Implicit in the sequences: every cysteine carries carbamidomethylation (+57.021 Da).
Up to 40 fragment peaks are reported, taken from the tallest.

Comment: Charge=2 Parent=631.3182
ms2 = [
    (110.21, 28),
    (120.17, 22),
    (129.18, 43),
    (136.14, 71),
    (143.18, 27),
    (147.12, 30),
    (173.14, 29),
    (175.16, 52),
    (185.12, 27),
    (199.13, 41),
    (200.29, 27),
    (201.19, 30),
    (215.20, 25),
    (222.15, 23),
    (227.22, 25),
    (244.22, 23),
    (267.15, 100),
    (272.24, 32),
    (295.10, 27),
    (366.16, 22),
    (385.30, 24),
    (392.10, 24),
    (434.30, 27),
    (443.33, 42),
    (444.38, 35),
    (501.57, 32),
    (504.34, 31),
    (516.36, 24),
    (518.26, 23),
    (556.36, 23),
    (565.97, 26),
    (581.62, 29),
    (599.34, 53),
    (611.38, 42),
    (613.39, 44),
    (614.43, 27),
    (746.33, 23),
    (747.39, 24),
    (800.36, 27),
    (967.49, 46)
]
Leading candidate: MYAEADHLLAK
Probability correct: 0.99
Other candidates: nothing close
Theoretical neutral mass: 1260.6173 Da | Precursor error: +3.6 ppm | Matched intensity: 34% | Bond coverage: 4 of 10 | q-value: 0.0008 | Order taken from the database: E4-A10
Peaks accounted for: 110.21 = imm H, 129.18 = y1-18, 136.14 = imm Y, 147.12 = y1, 201.19 = y2-17, 267.15 = a2, 295.10 = b2, 366.16 = b3, 565.97 = y10^2+, 800.36 = b7-18, 967.49 = y9

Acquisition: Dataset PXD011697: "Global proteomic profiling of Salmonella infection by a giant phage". organism=Salmonella phage SPN3US. Protease for the digest: trypsin. Instrument used: Orbitrap Fusion Lumos. Fragment m/z values are accurate only to about 0.5.